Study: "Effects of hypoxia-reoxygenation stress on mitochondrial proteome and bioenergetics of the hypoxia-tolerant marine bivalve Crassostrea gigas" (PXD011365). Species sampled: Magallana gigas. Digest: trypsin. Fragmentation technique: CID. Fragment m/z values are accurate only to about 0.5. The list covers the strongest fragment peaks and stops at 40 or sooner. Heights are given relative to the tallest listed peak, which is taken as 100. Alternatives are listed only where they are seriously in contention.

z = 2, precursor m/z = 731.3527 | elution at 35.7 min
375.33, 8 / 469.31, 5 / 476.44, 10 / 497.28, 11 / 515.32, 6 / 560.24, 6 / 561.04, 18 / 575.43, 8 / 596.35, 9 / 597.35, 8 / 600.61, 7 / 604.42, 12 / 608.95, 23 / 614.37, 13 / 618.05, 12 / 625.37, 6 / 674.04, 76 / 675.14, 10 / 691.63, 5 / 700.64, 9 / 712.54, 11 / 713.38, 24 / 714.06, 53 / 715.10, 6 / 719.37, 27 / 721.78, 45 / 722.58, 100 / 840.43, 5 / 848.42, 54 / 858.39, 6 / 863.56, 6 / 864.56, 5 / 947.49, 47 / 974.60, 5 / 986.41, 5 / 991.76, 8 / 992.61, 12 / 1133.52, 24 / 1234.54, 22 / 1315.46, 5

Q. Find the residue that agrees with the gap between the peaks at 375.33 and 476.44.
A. Delta = 101.11; match: threonine (T) (residue mass 101.05).

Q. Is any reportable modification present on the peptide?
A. No modifications to list.

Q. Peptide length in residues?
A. A total of 12 residues.

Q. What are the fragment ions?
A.
375.33  y3 +NNK
476.44  y4 +T
604.42  y5 +Q
719.37  y6 +D
848.42  y7 +E
947.49  y8 +V
1133.52  y9 +W
1234.54  y10 +T
618.05  y10^2
515.32  b4
614.37  b5 +V
858.39  b7 +ED
986.41  b8 +Q
608.95  y10-H2O^2
497.28  b4-H2O
596.35  b5-H2O
840.43  b7-H2O
722.58  p-H2O^2

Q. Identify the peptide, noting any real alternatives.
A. INTWVEDQTNNK
Estimated confidence: confident

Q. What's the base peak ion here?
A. m/z 722.58 is p-H2O^2: the whole peptide after loss of water.

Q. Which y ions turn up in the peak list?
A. y3, y4, y5, y6, y7, y8, y9 and y10.

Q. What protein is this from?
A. Leukocyte elastase inhibitor (CGI_10001563, K1Q1P4), residues 262 to 273; the same sequence is also encoded elsewhere (other genes: 4).

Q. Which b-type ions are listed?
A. b4, b5, b7 and b8.